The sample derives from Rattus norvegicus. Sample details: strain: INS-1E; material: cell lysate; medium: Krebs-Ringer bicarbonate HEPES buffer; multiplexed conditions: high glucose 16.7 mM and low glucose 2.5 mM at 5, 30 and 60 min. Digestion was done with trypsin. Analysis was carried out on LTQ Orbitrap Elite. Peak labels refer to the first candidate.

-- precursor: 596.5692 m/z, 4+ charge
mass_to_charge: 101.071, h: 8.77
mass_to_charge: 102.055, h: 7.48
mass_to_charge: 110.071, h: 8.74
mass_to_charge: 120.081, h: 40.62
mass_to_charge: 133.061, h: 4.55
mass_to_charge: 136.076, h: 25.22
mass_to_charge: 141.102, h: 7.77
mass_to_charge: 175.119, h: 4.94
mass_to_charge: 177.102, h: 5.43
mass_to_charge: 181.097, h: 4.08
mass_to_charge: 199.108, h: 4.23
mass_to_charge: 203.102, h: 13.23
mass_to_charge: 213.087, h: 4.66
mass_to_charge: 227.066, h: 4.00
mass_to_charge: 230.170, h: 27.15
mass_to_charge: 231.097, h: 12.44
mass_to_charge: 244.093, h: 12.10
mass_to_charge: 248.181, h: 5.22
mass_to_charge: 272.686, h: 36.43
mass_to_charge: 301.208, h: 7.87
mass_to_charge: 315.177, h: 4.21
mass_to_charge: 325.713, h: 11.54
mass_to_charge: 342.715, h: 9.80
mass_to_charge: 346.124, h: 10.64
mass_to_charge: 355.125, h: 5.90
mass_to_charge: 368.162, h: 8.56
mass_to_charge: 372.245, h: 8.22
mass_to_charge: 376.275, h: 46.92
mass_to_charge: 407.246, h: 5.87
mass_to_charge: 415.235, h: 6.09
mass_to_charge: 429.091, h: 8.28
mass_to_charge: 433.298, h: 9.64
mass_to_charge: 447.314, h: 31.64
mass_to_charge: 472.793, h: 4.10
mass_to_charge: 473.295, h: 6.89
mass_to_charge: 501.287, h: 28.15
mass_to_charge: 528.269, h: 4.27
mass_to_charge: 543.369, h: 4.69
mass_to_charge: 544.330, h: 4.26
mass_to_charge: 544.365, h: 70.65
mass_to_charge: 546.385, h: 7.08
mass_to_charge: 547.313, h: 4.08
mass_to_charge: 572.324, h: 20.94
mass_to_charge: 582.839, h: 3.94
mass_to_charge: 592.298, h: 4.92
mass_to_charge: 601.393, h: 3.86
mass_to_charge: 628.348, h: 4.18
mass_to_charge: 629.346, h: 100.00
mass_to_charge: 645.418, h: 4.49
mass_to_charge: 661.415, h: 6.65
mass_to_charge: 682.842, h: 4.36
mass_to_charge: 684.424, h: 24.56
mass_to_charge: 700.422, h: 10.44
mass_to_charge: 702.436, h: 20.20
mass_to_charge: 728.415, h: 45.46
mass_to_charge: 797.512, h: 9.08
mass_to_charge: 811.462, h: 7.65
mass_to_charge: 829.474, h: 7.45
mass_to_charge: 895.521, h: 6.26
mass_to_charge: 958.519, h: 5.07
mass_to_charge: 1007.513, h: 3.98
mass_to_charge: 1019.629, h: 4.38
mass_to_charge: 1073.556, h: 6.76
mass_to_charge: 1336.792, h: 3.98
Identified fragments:
mz,ion
376.275,y1
447.314,y2
544.365,y3
272.686,y3++
645.418,y4
702.436,y5
301.208,b1
372.245,b2
501.287,b3
572.324,b4
629.346,b5
728.415,b6
684.424,y5-H2O
342.715,y5-H2O++
797.512,y6-H2O
472.793,y7-H2O++
582.839,y9-H2O++
473.295,a3
544.330,a4
700.422,a6
181.097,int(TP-H2O)
199.108,int(TP)
203.102,int(TE-CO)
213.087,int(TE-H2O)
231.097,int(TE)
244.093,int(DQ)
346.124,int(TED)
368.162,int(YGF)
101.071,imm Q
102.055,imm E
120.081,imm F
136.076,imm Y
230.170,cleaved tag
First choice: [+229.1629]-AAEAGVTEDQYGFLGTPAK[+229.1629] (prob. 0.99)
Modified residues: a TMT 6/10/11-plex tag on the N-terminus and a TMT 6/10/11-plex tag on K19
Molecular formula: C101[13C]8H169N23[15N]2O34
Theoretical neutral mass: 2382.2473 Da
Precursor error: +0.2 ppm
Share of listed intensity explained: 79%
Bond coverage: 11 of 18
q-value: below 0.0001
From protein: Microtubule-associated protein 1B (Map1b, P15205)
Location: 1046-1064
Taxon: Rattus norvegicus
Precursor neutral mass: 2382.248 Da
Order taken from the database: T7-L14